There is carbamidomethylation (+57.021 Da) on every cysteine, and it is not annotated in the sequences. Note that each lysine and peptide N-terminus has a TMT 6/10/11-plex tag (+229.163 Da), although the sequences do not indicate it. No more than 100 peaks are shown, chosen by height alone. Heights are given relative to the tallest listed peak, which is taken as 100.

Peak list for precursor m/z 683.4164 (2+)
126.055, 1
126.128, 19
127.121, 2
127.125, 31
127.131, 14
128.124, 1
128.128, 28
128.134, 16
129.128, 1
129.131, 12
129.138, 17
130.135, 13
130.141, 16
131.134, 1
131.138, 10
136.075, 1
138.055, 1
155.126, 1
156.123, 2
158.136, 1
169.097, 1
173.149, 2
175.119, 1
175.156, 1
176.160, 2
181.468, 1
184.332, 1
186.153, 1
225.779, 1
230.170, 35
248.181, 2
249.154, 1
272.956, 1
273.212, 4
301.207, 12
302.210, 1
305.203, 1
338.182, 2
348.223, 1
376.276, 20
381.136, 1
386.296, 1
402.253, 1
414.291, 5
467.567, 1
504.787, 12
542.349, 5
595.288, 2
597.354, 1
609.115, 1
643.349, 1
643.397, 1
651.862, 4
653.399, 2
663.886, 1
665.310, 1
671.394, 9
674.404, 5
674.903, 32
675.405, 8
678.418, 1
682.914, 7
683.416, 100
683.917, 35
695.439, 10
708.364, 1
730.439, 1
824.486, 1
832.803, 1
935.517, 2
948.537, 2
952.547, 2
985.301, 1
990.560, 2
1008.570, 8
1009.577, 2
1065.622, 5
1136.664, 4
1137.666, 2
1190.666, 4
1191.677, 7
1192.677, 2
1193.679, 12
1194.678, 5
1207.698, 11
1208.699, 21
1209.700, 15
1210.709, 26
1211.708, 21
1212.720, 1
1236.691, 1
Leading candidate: ALQEYRK
Match confidence: fairly high
Modified residues: only the fixed ones
Precursor error: +0.0 ppm
Intensity explained: 70%
Backbone bonds with an ion: 5 of 6
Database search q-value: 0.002
Matched peaks: 376.276: y1; 695.439: y3; 824.486: y4; 952.547: y5; 1065.622: y6; 301.207: b1; 414.291: b2; 542.349: b3; 671.394: b4; 990.560: b6; 678.418: y3-NH3; 935.517: y5-NH3; 273.212: a1; 386.296: a2; 643.397: a4; 674.404: prec-H2O 2+; 674.903: prec-NH3 2+; 683.416: prec 2+; 136.075: imm Y; 230.170: tag ion; 126.128: reporter; 127.121: reporter; 127.125: reporter; 127.131: reporter; 128.124: reporter; 128.128: reporter; 128.134: reporter; 129.128: reporter; 129.131: reporter; 129.138: reporter; 130.135: reporter; 130.141: reporter; 131.134: reporter; 131.138: reporter; 302.210: b1 M+1; 675.405: prec-NH3 2+ M+1; 683.917: prec 2+ M+1

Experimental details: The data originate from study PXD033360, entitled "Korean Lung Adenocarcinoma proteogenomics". Species: Homo sapiens. Experimental condition: material: lung tissue; clinical group: never-smoker lung adenocarcinoma without EGFR or ALK alteration; extract: tryptic peptides, high-pH reversed-phase fraction, global proteome; fraction: 8. Enzyme used for proteolysis: trypsin. Instrument used: Q Exactive. Fragmentation used: HCD.